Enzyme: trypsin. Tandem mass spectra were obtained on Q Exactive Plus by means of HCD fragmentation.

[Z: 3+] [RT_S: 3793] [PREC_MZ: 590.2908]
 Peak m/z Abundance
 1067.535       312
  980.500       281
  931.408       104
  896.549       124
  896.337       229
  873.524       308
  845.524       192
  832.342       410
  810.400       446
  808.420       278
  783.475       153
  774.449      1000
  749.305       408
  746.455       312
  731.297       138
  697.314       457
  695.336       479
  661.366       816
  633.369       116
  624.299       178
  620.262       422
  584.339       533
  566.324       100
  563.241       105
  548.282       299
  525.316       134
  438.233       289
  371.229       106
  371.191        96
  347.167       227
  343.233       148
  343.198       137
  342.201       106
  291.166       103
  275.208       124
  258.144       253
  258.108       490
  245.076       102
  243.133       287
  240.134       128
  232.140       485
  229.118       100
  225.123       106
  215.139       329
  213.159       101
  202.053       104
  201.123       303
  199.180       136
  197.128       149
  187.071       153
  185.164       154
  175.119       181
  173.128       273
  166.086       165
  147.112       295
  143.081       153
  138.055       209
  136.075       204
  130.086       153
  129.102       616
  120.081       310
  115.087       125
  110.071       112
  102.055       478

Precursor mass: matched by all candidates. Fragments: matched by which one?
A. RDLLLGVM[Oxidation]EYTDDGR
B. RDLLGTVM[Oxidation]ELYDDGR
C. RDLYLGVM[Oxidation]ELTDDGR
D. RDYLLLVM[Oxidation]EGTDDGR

The peptide is RDYLLLVM[Oxidation]EGTDDGR (D). Ion types: b and y; matched: 4 for A, 3 for B, 6 for C and 11 for D.

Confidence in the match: high, 99%
Annotated peaks: 102.055 (imm(E)), 136.075 (imm(Y)), 175.119 (y1), 232.140 (y2), 347.167 (y3), 548.282 (b4), 563.241 (y5), 620.262 (y6), 633.369 (a5), 661.366 (b5), 731.297 (y7-H2O), 746.455 (a6), 749.305 (y7), 774.449 (b6), 832.342 (y8-CH4SO), 845.524 (a7), 873.524 (b7), 896.337 (y8), 931.408 (y9-CH4SO)
Likely also present: AADLLAADFSGK, 2+, precursor 589.81. Ions: 143.081 (b2), 147.112 (y1), 258.108 (b3), 291.166 (y3), 371.191 (b4), 438.233 (y4), 624.299 (y6), 695.336 (y7), 808.420 (y8)